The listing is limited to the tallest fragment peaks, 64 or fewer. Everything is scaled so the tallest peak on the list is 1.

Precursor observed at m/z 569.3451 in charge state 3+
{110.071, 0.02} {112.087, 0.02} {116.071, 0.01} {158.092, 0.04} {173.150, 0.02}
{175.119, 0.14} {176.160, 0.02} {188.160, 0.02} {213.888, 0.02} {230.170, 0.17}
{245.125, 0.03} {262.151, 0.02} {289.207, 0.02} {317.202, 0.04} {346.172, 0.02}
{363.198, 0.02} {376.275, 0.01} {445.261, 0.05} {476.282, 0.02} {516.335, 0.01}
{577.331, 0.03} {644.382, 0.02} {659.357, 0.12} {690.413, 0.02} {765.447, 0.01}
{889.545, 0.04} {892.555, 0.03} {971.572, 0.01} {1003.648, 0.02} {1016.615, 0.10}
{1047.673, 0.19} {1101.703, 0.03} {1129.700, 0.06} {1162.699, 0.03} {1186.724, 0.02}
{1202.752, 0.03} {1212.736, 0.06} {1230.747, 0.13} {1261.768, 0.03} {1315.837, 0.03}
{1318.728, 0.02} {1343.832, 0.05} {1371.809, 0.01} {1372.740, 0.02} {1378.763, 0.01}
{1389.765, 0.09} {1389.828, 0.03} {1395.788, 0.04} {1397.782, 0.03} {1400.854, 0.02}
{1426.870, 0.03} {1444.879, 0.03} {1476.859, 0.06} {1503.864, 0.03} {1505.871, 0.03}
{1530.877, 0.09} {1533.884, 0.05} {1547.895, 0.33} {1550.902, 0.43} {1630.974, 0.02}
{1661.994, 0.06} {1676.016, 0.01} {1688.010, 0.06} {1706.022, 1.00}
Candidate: (tmt)-SQVDK(tmt)LTLTSR
Est. probability: 0.99
Modified residues: a TMT 6/10/11-plex tag on the N-terminus and a TMT 6/10/11-plex tag on K5 | Molecular formula: C68[13C]8H134N18[15N]2O23 | Calculated mass: 1705.0140 Da | Error: -0.3 ppm | Explained intensity: 61% | Backbone bonds with an ion: 10 of 10 | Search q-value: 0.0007 | Protein's organism: Homo sapiens | Precursor neutral mass: 1705.013 Da | Residues the ladder does not order: none
Peak assignments:
112.087	Imm-R-NH3
158.092	y1-NH3
175.119	y1
230.170	whole tag
245.125	y2-NH3
262.151	y2
289.207	a1
317.202	b1
346.172	y3-NH3
363.198	y3
445.261	b2
476.282	y4
516.335	a3
577.331	y5
659.357	b4
690.413	y6
1016.615	b5
1047.673	y7
1101.703	a6
1129.700	b6
1162.699	y8
1202.752	a7
1212.736	b7-H2O
1230.747	b7
1261.768	y9
1315.837	a8
1343.832	b8
1371.809	y10-H2O
1389.828	y10
1426.870	b9-H2O
1444.879	b9
1706.022	precursor

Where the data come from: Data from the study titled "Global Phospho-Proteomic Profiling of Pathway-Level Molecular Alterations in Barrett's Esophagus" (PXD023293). Material from Homo sapiens was analysed. The sample was digested using trypsin. Tandem mass spectra were obtained on Q Exactive HF-X. Note that fragments of known charge are reported as if singly charged.